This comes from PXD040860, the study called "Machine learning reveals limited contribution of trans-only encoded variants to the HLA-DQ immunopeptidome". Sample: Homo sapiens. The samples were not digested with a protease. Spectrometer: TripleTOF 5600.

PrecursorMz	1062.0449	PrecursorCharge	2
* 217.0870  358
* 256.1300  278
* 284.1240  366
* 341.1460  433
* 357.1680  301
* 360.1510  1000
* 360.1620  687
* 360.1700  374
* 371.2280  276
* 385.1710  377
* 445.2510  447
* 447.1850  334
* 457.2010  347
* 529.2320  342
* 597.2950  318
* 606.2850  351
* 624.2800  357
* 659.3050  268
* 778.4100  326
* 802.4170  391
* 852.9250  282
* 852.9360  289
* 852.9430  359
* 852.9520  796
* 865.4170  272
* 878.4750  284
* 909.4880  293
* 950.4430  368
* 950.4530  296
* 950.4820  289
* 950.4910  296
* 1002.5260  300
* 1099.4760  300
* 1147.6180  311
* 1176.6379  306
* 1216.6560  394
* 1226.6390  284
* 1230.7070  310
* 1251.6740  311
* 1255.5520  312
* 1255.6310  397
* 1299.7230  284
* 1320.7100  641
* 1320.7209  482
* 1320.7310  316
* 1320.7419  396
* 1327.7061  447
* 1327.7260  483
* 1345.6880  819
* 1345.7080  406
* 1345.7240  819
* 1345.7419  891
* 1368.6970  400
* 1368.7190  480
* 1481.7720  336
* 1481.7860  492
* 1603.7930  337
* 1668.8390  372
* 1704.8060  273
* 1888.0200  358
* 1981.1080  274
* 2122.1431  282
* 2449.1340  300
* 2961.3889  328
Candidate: TPGEGSLIIRFSSPFDIADT [90%]
Calculated mass: 2122.0582 Da | Precursor mass error: +8.0 ppm | Matched intensity: 15% | Backbone bonds with an ion: 10 of 19 | Stretches of unproven order: T1-G3, G5-S6, I9-R10, F11-S13, P14-D16, A18-D19
Fragment annotation:
* 217.0870  358 = unknown
* 256.1300  278 = b3
* 284.1240  366 = unknown
* 341.1460  433 = unknown
* 357.1680  301 = unknown
* 360.1510  1000 = unknown
* 360.1620  687 = unknown
* 360.1700  374 = unknown
* 371.2280  276 = unknown
* 385.1710  377 = b4
* 445.2510  447 = unknown
* 447.1850  334 = unknown
* 457.2010  347 = unknown
* 529.2320  342 = b6
* 597.2950  318 = unknown
* 606.2850  351 = unknown
* 624.2800  357 = unknown
* 659.3050  268 = unknown
* 778.4100  326 = unknown
* 802.4170  391 = unknown
* 852.9250  282 = unknown
* 852.9360  289 = b16++
* 852.9430  359 = unknown
* 852.9520  796 = unknown
* 865.4170  272 = unknown
* 878.4750  284 = unknown
* 909.4880  293 = b17++
* 950.4430  368 = unknown
* 950.4530  296 = unknown
* 950.4820  289 = unknown
* 950.4910  296 = unknown
* 1002.5260  300 = b19++
* 1099.4760  300 = y10
* 1147.6180  311 = unknown
* 1176.6379  306 = unknown
* 1216.6560  394 = unknown
* 1226.6390  284 = unknown
* 1230.7070  310 = unknown
* 1251.6740  311 = unknown
* 1255.5520  312 = unknown
* 1255.6310  397 = unknown
* 1299.7230  284 = unknown
* 1320.7100  641 = unknown
* 1320.7209  482 = unknown
* 1320.7310  316 = unknown
* 1320.7419  396 = unknown
* 1327.7061  447 = b13-H2O
* 1327.7260  483 = unknown
* 1345.6880  819 = unknown
* 1345.7080  406 = b13
* 1345.7240  819 = unknown
* 1345.7419  891 = unknown
* 1368.6970  400 = y12
* 1368.7190  480 = unknown
* 1481.7720  336 = y13
* 1481.7860  492 = unknown
* 1603.7930  337 = unknown
* 1668.8390  372 = unknown
* 1704.8060  273 = unknown
* 1888.0200  358 = unknown
* 1981.1080  274 = unknown
* 2122.1431  282 = unknown
* 2449.1340  300 = unknown
* 2961.3889  328 = unknown